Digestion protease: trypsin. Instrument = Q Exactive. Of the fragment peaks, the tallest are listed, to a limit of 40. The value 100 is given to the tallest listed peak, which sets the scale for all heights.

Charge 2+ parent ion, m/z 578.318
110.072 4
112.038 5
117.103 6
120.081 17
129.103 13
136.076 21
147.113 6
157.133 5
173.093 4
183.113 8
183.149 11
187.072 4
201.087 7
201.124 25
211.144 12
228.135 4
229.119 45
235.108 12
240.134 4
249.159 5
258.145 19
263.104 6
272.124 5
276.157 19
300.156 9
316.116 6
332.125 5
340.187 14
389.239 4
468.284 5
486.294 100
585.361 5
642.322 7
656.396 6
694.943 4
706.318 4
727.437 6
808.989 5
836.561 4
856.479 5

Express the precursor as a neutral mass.
1154.621 Da, from (m/z − 1.00728) × 2.

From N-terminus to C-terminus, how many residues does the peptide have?
11 residues long.

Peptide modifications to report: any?
No.

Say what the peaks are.
147.113 (y1 +K); 276.157 (y2 +E); 389.239 (y3 +L); 486.294 (y4 +P); 585.361 (y5 +V); 656.396 (y6 +A); 727.437 (y7 +A); 856.479 (y8 +E); 229.119 (b2 +ID); 300.156 (b3 +A); 129.103 (y1-H2O); 258.145 (y2-H2O); 468.284 (y4-H2O); 201.124 (a2); 173.093 (int(AE-CO)); 183.149 (int(PL-CO)); 187.072 (int(DA)); 201.087 (int(AE)); 211.144 (int(PL)); 272.124 (int(AEA)); 316.116 (int(DAE)); 340.187 (int(PLE))

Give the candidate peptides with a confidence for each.
IDAEAAVPLEK [very high, 99%]

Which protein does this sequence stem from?
V-type ATP synthase subunit E (TPE_1792, S6A4A4, Treponema pedis), residues 64 to 74.

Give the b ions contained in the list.
b2 and b3.

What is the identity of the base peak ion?
The annotation at m/z 486.294 is y4, which stands for the last 4 residues (PLEK), charge 1+.